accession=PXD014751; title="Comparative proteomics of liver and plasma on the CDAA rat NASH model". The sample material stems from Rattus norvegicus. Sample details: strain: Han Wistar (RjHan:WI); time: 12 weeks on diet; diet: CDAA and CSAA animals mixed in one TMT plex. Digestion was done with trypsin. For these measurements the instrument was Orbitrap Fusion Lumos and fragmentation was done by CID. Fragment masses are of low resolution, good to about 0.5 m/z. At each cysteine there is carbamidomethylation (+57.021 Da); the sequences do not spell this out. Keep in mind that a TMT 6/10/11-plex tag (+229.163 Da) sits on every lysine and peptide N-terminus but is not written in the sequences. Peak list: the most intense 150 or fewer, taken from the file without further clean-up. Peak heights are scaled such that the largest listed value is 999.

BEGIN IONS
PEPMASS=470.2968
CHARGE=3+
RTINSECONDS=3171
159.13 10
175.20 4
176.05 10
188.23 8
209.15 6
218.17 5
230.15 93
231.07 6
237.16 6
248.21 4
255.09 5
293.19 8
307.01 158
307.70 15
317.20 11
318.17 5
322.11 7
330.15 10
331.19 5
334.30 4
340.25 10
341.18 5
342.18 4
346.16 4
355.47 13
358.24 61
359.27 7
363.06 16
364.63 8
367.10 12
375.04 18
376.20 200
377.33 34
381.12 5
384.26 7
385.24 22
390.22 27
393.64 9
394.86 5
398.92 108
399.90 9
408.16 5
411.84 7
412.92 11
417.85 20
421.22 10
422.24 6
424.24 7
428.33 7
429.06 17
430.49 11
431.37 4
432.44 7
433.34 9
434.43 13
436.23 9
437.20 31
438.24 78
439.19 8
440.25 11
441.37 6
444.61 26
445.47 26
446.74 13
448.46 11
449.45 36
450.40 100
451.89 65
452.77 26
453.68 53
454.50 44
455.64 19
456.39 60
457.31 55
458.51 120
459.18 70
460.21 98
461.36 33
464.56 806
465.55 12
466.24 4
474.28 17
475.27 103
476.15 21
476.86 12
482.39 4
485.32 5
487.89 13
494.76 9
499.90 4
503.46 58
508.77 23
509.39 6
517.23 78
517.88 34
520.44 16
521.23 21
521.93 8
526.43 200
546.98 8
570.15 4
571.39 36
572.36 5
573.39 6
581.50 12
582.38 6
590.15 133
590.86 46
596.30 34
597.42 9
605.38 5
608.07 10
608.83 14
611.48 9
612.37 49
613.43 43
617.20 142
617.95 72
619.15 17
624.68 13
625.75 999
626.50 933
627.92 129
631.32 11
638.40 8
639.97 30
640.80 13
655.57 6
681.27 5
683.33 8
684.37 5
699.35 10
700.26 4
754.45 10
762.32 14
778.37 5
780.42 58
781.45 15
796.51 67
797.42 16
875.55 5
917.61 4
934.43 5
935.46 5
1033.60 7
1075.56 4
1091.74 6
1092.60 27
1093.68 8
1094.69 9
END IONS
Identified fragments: y1 +K at 376.20, y2 +V at 475.27, y3 +H at 612.37, y5 +PS at 796.51, y5(2+) at 398.92, y7(2+) +VR at 526.43, b3-17 at 596.30, b5-17 at 780.42, y3(2+) or b3(2+) at 307.01, precursor-18(3+) at 464.56, y1 iso1 at 377.33, y2 iso1 at 476.15, b3-17 iso1 at 597.42, b5-17 iso1 at 781.45
Peptide call: QVRPSHVK
Reliability: confident
Modifications: only the fixed ones
Elemental formula: C57[13C]8H111N17[15N]2O15
Monoisotopic mass: 1407.8716 Da
Mass error: -2.2 ppm
Backbone bonds with an ion: 5 of 7
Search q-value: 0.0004
Observed mass: 1407.869 Da